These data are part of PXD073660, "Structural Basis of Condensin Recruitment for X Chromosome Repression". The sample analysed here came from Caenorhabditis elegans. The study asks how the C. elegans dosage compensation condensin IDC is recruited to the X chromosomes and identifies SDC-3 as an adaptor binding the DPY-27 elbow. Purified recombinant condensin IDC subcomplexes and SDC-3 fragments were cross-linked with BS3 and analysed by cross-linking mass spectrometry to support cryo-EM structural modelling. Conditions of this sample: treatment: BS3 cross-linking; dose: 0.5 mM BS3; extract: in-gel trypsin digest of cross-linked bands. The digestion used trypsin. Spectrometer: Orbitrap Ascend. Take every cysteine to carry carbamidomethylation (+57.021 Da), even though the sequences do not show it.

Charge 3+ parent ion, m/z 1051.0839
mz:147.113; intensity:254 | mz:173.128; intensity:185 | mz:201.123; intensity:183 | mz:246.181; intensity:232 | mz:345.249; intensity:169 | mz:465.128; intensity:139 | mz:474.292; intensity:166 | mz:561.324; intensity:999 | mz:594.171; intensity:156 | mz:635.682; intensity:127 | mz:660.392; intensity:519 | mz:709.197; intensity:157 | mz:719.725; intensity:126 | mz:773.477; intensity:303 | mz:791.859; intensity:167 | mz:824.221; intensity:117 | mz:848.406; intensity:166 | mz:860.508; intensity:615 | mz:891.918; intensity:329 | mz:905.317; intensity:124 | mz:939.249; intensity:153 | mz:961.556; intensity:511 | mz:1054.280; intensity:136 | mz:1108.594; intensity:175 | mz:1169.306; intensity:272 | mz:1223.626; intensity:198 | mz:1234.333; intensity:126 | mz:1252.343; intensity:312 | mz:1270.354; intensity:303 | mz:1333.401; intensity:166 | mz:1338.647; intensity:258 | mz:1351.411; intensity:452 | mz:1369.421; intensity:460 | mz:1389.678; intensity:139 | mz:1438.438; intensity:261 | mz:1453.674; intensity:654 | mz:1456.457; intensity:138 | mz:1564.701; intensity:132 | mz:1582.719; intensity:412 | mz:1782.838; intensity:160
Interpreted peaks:
y5	561.32
y13	1453.67
y8	860.51
y6	660.39
y9	961.56
b12	1369.42
b12-H2O	1351.41
y14	1582.72
y16^2+	891.92
b11-H2O	1252.34
y7	773.48
b11	1270.35
b10	1169.31
b13-H2O	1438.44
y12	1338.65
y1	147.11
y2	246.18
y11	1223.63
y3^2+	173.13
internal TV	201.12
y10	1108.59
y3	345.25
y14^2+	791.86
y4	474.29
y15^2+	848.41
y16	1782.84
b6	709.20
b5	594.17
b8	939.25
b4	465.13
y13-CH4SO	1389.68
b13	1456.46
b9	1054.28
y14-H2O	1564.70
b7	824.22
Top candidate: SDDM(+15.99)EDDDDDTVSLEDDDM(+15.99)TSLVSEVVK
Certainty: confident
PTMs: oxidation on M4 and oxidation on M19
Molecular formula: C123H195N29O63S2
Backbone bonds with an ion: 24 of 27
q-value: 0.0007
Protein: Condensin complex subunit 1 (dpy-28, Q9U2M1)
Position in protein: 611-638
Precursor neutral mass: 3150.230 Da
Order not shown by the fragments: S1-M4